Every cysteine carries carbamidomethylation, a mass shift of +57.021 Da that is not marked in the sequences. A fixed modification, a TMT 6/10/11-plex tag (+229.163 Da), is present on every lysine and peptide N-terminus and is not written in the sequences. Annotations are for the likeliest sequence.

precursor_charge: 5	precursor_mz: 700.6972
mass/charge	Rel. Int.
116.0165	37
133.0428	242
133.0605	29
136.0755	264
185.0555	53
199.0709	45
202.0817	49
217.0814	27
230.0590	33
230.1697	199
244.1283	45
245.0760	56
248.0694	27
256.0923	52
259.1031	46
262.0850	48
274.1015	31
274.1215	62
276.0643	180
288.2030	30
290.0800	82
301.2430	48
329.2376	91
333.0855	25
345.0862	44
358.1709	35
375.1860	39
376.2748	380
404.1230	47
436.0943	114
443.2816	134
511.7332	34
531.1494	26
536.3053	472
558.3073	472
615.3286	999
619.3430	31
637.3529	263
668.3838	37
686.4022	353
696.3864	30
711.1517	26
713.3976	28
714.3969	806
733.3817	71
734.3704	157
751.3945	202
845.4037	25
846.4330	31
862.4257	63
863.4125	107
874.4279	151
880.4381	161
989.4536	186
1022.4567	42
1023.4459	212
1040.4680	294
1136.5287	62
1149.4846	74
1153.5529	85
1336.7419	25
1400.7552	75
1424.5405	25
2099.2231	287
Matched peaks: y1 at 376.2748, y2 at 536.3053, y3 at 637.3529, y4 at 751.3945, y5 at 880.4381, y6 at 1040.4680, y7 at 1153.5529, b1 at 329.2376, b2 at 443.2816, b3 at 558.3073, b4 at 615.3286, b5 at 714.3969, b6 at 874.4279, b7 at 989.4536, b8 at 1149.4846, b10 at 1424.5405, y3-H2O at 619.3430, y4-H2O at 733.3817, y4-NH3 at 734.3704, y5-H2O at 862.4257, y5-NH3 at 863.4125, y6-H2O at 1022.4567, y6-NH3 at 1023.4459, y6-H2O²⁺ at 511.7332, y7-NH3 at 1136.5287, b5-H2O at 696.3864, a1 at 301.2430, a5 at 686.4022, a6 at 846.4330, int. TD-H2O at 199.0709, int. NS at 202.0817, int. TD at 217.0814, int. SGV at 244.1283, int. DE at 245.0760, int. CD-CO at 248.0694, int. DGT-H2O at 256.0923, int. NSG at 259.1031, int. TC at 262.0850, int. DGT at 274.1015, int. IC at 274.1215, int. CD at 276.0643, int. CE at 290.0800, int. CDG at 333.0855, int. NSGV at 358.1709, int. CEN at 404.1230, int. CDC at 436.0943, imm C(cam) at 133.0428, imm Y at 136.0755, cleaved tag at 230.1697
First choice: VNDGVCDCCDGTDEYNSGVICENTCK
Conf.: very strong, 99%
Modified residues: only the fixed ones | Calculated mass: 3498.4508 Da | Mass error: -0.3 ppm | Bonds covered: 16 of 25 | Order not fixed by the main ion series: C9-D10, G11-V19

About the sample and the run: The sample was prepared from Homo sapiens. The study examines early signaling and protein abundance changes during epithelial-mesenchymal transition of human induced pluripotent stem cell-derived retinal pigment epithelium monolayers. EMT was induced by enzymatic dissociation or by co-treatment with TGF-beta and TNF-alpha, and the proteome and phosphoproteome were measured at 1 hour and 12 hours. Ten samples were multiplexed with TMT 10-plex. Experimental condition: strain: hiPSC-derived retinal pigment epithelium (from IMR-90 fibroblast iPSCs); material: cells. Enzyme: trypsin. Acquisition was done on Q Exactive. These are deconvoluted peaks, so an ion of higher charge, the precursor included, can appear at its 1+ m/z.